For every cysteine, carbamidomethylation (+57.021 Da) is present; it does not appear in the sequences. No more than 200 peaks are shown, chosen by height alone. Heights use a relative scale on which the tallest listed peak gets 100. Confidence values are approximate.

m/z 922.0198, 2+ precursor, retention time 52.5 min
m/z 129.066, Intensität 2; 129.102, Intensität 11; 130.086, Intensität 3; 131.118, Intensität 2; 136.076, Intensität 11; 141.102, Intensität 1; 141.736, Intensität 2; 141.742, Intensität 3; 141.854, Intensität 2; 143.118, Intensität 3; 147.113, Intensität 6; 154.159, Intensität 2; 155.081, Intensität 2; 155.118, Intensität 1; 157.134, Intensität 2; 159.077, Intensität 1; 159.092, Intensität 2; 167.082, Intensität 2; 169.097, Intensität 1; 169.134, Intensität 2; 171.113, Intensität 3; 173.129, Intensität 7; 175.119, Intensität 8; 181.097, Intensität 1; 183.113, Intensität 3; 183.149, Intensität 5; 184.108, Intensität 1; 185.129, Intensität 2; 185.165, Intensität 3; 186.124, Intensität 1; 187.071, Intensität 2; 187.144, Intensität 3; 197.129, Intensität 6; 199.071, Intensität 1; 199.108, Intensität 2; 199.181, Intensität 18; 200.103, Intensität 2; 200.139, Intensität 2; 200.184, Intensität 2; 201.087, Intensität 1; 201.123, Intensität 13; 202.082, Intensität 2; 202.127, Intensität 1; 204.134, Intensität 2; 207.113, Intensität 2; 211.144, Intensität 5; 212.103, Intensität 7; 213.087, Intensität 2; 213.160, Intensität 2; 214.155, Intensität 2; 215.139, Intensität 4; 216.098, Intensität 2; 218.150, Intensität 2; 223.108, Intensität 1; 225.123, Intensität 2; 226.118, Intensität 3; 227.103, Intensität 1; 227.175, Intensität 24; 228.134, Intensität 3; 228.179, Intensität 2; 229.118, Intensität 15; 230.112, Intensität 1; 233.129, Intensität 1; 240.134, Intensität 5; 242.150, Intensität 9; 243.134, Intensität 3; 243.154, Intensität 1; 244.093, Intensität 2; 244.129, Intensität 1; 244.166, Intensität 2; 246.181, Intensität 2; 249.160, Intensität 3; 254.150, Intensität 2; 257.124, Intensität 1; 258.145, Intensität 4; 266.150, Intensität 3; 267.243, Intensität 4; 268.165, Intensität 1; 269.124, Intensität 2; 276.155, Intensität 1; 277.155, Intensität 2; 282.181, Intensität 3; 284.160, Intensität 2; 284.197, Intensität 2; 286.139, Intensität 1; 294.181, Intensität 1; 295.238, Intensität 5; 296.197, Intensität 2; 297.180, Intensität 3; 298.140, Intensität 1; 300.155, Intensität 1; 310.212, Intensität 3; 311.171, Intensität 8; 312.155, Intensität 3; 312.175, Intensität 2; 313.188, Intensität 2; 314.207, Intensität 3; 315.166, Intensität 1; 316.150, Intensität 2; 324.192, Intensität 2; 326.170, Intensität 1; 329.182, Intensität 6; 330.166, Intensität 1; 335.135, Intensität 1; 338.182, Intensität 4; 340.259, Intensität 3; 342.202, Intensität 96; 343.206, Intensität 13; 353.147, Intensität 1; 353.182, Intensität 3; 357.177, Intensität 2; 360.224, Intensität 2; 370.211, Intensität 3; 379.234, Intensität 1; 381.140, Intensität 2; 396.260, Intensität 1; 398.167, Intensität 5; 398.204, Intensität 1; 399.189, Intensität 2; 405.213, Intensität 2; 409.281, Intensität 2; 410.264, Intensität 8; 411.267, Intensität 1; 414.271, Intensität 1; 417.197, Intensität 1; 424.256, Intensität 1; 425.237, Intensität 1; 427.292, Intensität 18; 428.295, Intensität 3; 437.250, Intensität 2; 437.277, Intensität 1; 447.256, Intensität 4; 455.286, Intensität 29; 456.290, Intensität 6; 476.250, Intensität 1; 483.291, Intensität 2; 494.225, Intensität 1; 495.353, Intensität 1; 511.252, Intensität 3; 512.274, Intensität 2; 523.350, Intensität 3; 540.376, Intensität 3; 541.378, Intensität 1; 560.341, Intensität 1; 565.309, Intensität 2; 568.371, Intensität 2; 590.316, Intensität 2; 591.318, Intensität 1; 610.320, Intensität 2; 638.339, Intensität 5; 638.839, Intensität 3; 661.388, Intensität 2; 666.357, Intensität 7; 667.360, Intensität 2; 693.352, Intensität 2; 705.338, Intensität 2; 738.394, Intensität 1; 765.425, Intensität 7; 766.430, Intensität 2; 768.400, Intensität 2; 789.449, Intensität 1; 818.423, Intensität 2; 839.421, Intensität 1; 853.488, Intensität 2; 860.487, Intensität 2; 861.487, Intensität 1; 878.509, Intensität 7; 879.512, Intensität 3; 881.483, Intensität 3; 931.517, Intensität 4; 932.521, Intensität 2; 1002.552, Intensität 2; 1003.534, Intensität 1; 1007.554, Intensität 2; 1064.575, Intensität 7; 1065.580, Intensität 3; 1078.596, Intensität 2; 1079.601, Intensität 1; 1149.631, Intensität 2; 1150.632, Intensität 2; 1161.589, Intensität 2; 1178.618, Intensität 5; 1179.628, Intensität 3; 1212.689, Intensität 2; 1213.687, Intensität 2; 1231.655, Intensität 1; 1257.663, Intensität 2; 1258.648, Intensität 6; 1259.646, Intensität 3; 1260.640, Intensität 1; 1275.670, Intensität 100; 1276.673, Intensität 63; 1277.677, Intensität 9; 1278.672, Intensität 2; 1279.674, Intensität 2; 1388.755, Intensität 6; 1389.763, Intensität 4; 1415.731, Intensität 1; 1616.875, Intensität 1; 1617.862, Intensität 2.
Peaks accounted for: 136.08 immonium Y, 159.08 int(GE-CO), 173.13 int(VT-CO), 175.12 y1+, 183.11 int(VT-H2O), 183.15 int(LP-CO), 184.11 int(PN-CO), 185.17 int(IV-CO), 187.07 int(GE), 199.18 a2+, 200.14 int(QV-CO), 200.18 a2+ M+1, 201.12 int(VT), 202.13 int(VT) M+1, 211.14 int(LP), 212.10 int(PN), 213.16 int(IV), 215.14 int(EI-CO), 225.12 int(EI-H2O), 227.18 b2+, 228.13 int(QV), 228.18 b2+ M+1, 229.12 int(LD), 230.11 int(TQ), 243.13 int(EI), 269.12 int(PNG), 300.16 int(GEI), 311.17 int(VTQ-H2O), 312.18 int(VTQ-H2O) M+1, 314.21 a3+, 324.19 b3-H2O+, 329.18 int(VTQ), 338.18 y2+, 342.20 b3+, 343.21 b3+ M+1, 398.17 int(PNGE), 427.29 a4+, 428.30 a4+ M+1, 437.25 y3+, 437.28 b4-H2O+, 455.29 b4+, 456.29 b4+ M+1, 511.25 int(PNGEI), 540.38 a5+, 541.38 a5+ M+1, 565.31 y4+, 568.37 b5+, 610.32 int(PNGEIV), 638.34 y11++, 638.84 y11++ M+1, 666.36 y5+, 667.36 y5+ M+1, 765.43 y6+, 766.43 y6+ M+1, 878.51 y7+, 879.51 y7+ M+1, 1007.55 y8+, 1064.58 y9+, 1065.58 y9+ M+1, 1161.59 y10-NH3+, 1178.62 y10+, 1179.63 y10+ M+1, 1257.66 y11-H2O+, 1258.65 y11-NH3+, 1259.65 y11-NH3+ M+1, 1260.64 y11-NH3+ M+2, 1275.67 y11+, 1276.67 y11+ M+1, 1277.68 y11+ M+2, 1278.67 y11+ M+3, 1388.76 y12+, 1389.76 y12+ M+1, 1616.88 y14+
Proposed peptide: ILDLLPNGEIVTQVYR 0.99
Elemental formula: C84H139N21O25
Cleavages seen: 14 of 15
Species: Aliivibrio salmonicida
Residues whose order the peaks leave open: none

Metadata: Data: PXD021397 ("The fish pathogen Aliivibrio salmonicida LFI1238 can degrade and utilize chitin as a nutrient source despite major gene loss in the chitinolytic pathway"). In terms of species, the sample is from Aliivibrio salmonicida LFI1238. Recorded for this sample: strain: LFI1238; medium: minimal medium with 1% beta-chitin as sole carbon source; time: mid-exponential phase. The digest was prepared with trypsin. Acquisition details: instrument Q Exactive, fragmentation HCD.